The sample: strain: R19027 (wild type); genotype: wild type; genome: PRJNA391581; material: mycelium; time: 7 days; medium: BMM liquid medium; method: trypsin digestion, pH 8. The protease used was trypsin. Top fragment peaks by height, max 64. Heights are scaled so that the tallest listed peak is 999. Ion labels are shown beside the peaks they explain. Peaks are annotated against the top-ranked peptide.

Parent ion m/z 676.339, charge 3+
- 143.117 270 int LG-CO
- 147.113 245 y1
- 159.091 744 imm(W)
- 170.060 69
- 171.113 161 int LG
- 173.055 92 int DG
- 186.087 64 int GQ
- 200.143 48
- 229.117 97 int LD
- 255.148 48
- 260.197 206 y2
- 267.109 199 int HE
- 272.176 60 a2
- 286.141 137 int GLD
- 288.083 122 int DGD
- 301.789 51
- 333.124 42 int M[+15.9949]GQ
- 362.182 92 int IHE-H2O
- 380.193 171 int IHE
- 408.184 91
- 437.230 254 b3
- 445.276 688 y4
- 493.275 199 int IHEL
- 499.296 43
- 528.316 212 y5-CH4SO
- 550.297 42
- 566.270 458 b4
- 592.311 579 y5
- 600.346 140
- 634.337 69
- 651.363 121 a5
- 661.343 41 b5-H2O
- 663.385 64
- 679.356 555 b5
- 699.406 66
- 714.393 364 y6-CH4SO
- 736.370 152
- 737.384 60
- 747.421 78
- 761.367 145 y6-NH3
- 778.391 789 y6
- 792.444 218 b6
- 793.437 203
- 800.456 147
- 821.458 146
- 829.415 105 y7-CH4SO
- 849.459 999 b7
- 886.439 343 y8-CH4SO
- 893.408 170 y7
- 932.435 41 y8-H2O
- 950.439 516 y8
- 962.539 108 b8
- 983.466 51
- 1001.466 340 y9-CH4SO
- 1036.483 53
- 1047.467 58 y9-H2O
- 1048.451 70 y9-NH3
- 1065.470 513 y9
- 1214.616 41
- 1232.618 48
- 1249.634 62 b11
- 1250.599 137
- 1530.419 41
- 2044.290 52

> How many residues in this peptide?
Residue count: 17.

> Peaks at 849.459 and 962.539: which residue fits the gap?
The residue mass of leucine or isoleucine (L/I) is 113.084, which matches the gap of 113.080.

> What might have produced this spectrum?
WIHELLGLDGDWM[+15.9949]GQLK, almost certain, 99%

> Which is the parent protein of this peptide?
Uncharacterized protein (SMACR_07629, A0A8S8ZY39), residues 421 to 437.